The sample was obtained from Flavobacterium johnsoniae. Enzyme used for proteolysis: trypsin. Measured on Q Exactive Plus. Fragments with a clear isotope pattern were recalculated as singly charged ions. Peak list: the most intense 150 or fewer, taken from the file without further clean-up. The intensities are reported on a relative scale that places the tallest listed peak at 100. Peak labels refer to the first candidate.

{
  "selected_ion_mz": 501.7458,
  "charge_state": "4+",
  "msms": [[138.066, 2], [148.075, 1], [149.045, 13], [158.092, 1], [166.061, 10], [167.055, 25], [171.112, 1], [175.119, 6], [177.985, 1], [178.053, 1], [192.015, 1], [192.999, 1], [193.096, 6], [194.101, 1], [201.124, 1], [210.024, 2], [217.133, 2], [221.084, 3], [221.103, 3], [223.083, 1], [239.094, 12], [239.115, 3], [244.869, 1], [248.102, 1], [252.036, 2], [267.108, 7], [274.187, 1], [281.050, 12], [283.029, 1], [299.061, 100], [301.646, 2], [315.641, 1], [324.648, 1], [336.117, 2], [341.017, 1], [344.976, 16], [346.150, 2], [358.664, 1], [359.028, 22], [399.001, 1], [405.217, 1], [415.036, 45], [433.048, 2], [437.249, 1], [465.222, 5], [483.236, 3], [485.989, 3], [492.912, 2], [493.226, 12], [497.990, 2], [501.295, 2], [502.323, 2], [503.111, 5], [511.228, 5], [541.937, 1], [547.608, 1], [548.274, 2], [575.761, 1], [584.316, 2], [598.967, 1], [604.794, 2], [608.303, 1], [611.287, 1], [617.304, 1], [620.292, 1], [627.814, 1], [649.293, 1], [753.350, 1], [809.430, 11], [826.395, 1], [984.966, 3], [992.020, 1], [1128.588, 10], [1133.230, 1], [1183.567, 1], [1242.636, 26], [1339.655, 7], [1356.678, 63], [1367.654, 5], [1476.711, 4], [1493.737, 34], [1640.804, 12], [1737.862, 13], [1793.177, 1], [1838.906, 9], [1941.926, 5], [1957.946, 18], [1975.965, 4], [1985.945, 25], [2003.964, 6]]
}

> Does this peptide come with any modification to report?
Yes, this peptide has formylation on the N-terminus.

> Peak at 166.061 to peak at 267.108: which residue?
Peak-to-peak difference 101.047; matches threonine (T), residue mass 101.048.

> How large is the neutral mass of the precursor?
First m/z − 1.00728, then × 4: 2002.954 Da.

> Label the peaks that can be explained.
a1	138.066
y1-NH3	158.092
b1	166.061
y1	175.119
a2	239.115
b2	267.108
y2	274.187
b5-H2O++	315.641
b5++	324.648
b3-H2O	346.150
y6++	405.217
y3	437.249
a4	483.236
b4	511.228
y12+++	547.608
y4	584.316
y6	809.430
y8	1128.588
y9	1242.636
y10-NH3	1339.655
y10	1356.678
y11-NH3	1476.711
y11	1493.737
y12	1640.804
y13	1737.862
y14	1838.906
prec	2003.964

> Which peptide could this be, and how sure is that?
[Formyl]-HTPFHNNYRPQFYVR
Conf.: 0.90
Other contenders: none found

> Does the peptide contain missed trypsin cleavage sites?
None present.

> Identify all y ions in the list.
y1, y2, y3, y4, y6, y8, y9, y10, y11, y12, y13 and y14.

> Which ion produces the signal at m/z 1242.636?
The peak at m/z 1242.636 belongs to y9, i.e. the last 9 residues (NYRPQFYVR), charge 1+.